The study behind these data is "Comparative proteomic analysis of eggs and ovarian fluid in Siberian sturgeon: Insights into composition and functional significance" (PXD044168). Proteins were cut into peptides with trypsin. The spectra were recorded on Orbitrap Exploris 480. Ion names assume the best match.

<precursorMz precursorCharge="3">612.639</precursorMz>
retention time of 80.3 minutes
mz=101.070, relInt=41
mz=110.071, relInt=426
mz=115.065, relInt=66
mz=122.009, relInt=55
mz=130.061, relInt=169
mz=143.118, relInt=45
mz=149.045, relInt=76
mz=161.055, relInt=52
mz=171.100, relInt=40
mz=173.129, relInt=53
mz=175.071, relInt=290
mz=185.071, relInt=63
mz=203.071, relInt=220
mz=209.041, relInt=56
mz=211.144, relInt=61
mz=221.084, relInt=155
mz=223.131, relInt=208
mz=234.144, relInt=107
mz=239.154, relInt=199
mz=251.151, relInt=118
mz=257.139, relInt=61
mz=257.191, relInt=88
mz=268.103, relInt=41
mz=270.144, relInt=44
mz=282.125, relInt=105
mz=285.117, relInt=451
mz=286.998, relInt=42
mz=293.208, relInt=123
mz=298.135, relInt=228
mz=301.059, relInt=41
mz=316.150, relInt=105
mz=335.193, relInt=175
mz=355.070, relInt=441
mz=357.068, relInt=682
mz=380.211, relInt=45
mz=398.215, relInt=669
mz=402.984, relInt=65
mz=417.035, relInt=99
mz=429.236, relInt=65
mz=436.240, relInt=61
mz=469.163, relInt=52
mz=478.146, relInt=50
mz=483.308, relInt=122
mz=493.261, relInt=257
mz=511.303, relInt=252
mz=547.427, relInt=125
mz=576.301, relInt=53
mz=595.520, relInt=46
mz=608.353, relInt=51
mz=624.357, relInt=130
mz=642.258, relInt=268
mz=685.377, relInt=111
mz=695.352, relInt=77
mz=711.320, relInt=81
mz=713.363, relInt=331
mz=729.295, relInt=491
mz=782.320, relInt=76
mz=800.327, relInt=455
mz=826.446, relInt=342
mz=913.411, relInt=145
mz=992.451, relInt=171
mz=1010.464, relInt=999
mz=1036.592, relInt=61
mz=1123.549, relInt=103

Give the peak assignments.
y2 (234.144) | y3 (335.193) | y4 (436.240) | y5 (493.261) | y6 (642.258) | y7 (729.295) | y8 (800.327) | y9 (913.411) | y10 (1010.464) | y11 (1123.549) | b3 (316.150) | b4 (429.236) | b5 (576.301) | b6 (713.363) | b7 (826.446) | b9 (1036.592) | y8-H2O (782.320) | y10-H2O (992.451) | b6-H2O (695.352) | a2 (175.071) | int(IP) (211.144) | int(HI) (251.151) | int(LFH) (398.215) | int(LLFH) (511.303) | imm(H) (110.071)

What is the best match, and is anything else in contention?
{"DSLLFHIPLASC(mmts)GTTSK": "99%"}

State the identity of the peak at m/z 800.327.
At m/z 800.327 the ion is y8, which denotes the last 8 residues (ASCGTTSK), charge 1+.

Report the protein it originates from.
Zona pellucida sperm-binding protein 2 (EOD39_10528, A0A662YVN6, Acipenser ruthenus), residues 458 to 474.

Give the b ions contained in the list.
b3, b4, b5, b6, b7 and b9.